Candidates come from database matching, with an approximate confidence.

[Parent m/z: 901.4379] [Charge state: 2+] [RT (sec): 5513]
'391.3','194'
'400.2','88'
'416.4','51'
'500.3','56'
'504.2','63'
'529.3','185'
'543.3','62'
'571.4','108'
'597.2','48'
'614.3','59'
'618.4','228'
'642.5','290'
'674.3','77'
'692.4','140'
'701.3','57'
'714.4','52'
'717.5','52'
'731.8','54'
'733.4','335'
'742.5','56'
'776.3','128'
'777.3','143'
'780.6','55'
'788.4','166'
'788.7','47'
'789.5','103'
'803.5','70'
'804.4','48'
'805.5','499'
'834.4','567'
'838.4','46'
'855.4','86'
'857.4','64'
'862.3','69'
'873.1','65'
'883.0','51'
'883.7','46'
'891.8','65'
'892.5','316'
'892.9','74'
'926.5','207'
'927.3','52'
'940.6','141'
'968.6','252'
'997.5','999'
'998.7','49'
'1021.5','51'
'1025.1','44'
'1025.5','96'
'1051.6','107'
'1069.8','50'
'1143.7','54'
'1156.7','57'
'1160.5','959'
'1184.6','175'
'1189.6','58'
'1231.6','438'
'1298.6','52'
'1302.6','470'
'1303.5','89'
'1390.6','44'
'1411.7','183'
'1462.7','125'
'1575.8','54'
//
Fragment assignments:
- y3, 391.3
- b4, 500.3
- y4, 504.2
- a5, 543.3
- b5, 571.4
- y5, 618.4
- b6, 642.5
- y12^2, 731.8
- y6, 733.4
- y13^2, 788.4
- b7, 805.5
- y7, 834.4
- p-H2O^2, 892.5
- a8, 940.6
- b8, 968.6
- y8, 997.5
- b9-H2O, 1051.6
- a10, 1156.7
- y9, 1160.5
- b10, 1184.6
- y10, 1231.6
- b11, 1298.6
- y11, 1302.6
- y11 13C, 1303.5
- b12, 1411.7
- y12, 1462.7
- y13, 1575.8
Leading candidate: IILC[Carbamidomethyl]AAYYTDNLSER
Certainty: 0.99
Modifications: carbamidomethylation on C4 | Molecular formula: C79H124N20O26S | Theoretical neutral mass: 1800.8716 Da | Precursor mass error: -5.8 ppm | Matched intensity: 72% | Cleavages seen: 11 of 14 | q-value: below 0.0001 | Order not shown by the fragments: S13-R15

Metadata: Source species: Prymnesium parvum. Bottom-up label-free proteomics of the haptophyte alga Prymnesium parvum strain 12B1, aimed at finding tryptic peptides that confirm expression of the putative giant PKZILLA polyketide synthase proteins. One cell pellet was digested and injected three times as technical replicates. Conditions of this sample: strain: 12B1; material: lyophilized cell pellet; extract: tryptic peptides (urea/SDS lysate). Enzyme used for proteolysis: trypsin. The fragmentation method was CID, and the measurements were made on Orbitrap Fusion. Fragment m/z values are accurate only to about 0.5.